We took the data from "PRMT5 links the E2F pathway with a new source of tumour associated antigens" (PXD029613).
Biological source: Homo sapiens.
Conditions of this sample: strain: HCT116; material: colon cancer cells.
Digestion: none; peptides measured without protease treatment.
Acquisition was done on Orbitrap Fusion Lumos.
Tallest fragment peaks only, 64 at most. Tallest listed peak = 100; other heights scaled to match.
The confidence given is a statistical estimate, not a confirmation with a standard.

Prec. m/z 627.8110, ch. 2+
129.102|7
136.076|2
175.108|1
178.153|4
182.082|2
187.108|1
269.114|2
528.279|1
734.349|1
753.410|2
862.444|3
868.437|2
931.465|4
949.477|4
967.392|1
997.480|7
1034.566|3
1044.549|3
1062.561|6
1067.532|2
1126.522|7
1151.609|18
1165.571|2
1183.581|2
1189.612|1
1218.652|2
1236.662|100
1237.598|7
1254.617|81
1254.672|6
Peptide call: KEEDFKRMTA - very likely, 90%
Calculated monoisotopic mass: 1253.6074 Da | Error: +0.0 ppm | Matched intensity: 36% | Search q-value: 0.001 | Protein: Carnitine O-palmitoyltransferase 1, liver isoform (CPT1A, P50416) | Residues: 195-204 | Neutral mass: 1253.607 Da | Residues the ladder does not order: F5-T9
Fragment matches:
ion	m/z
y6	753.410
y7	868.437
y8	997.480
y9	1126.522
b9	1165.571
prec	1254.617